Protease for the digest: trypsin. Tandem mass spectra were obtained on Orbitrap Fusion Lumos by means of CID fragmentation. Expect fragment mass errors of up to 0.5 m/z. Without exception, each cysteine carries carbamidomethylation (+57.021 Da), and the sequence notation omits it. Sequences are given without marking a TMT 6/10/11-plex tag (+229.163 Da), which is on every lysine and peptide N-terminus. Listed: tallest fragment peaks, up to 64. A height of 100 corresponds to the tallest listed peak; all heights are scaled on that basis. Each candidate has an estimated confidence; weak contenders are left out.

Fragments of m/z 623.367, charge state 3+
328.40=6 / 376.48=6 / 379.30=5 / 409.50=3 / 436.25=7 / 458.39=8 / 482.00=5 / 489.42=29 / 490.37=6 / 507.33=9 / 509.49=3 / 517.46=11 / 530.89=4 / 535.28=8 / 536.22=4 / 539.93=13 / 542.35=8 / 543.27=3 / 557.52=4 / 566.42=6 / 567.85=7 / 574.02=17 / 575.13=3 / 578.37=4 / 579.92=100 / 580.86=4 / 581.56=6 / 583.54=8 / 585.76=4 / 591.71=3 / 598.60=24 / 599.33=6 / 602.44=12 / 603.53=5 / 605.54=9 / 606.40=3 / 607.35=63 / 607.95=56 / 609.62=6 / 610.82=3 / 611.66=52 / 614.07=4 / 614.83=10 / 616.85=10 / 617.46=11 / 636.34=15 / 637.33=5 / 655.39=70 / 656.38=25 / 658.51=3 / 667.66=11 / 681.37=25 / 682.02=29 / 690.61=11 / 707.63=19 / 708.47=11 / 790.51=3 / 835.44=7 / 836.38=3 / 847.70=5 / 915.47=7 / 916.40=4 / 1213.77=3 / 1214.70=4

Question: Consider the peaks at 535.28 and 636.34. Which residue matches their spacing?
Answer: Observed difference: 101.06. Matching residue: threonine (T). Residue mass: 101.05.

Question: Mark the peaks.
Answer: 436.25 -> y3 +NFR; 535.28 -> y4 +V; 636.34 -> y5 +T; 835.44 -> y7 +QA; 1213.77 -> y11; 607.35 -> y11++; 542.35 -> b3 +VNV; 655.39 -> b4 +I; 482.00 -> b7++ +PPL; 517.46 -> b8++ +A; 581.56 -> b9++ +Q; 616.85 -> b10++ +A; 667.66 -> b11++ +T; 847.70 -> b14++ +VNF; 1214.70 -> b10-H2O; 536.22 -> y4 13C; 543.27 -> b3 13C; 656.38 -> b4 13C; 836.38 -> y7 13C

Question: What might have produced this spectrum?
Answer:
- VNVIPPLAQATVNFR (very strong)

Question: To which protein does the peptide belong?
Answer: N-fatty-acyl-amino acid synthase/hydrolase PM20D1 (Pm20d1, A6IC31), residues 350 to 364.

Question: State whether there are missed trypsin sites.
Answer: Missed cleavages: none.

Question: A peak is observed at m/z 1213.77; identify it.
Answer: m/z 1213.77 represents y11, namely the last 11 residues (PPLAQATVNFR), charge 1+.